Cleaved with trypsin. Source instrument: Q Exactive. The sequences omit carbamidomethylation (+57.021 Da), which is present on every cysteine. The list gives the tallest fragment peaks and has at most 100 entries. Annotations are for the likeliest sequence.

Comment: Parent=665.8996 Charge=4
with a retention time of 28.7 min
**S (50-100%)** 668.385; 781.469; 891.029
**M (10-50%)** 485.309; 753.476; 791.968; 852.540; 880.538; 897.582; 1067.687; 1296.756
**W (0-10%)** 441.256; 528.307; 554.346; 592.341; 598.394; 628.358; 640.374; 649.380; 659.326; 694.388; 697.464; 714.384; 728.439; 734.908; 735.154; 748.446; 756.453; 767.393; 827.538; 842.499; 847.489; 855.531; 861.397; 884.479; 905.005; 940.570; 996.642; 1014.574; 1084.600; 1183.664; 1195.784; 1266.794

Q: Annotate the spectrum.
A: 485.309 [y4], 598.394 [y5 +L], 697.464 [y6 +V], 897.582 [y8 +SL], 996.642 [y9 +V], 1067.687 [y10 +A], 1195.784 [y11 +K], 1266.794 [y12 +A], 791.968 [y16 2+], 842.499 [y17 2+ +T], 891.029 [y18 2+ +P], 940.570 [y19 2+ +V], 441.256 [b5], 554.346 [b6 +L], 668.385 [b7 +N], 781.469 [b8 +I], 880.538 [b9 +V], 753.476 [a8], 852.540 [a9]

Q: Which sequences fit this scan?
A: ARAAALNIVPTSTGAAKAVSLVLPQLK (0.99)

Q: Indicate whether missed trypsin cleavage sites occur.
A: It contains 2, located after R2 and K17.

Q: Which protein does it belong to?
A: Glyceraldehyde-3-phosphate dehydrogenase GAPB, chloroplastic (GAPB, P25857), residues 281 to 307 (shared; other genes: 2).

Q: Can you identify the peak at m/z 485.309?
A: The m/z 485.309 peak is y4, meaning the last 4 residues (PQLK), charge 1+.

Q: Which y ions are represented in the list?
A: y4, y5, y6, y8, y9, y10, y11, y12, y16, y17, y18 and y19.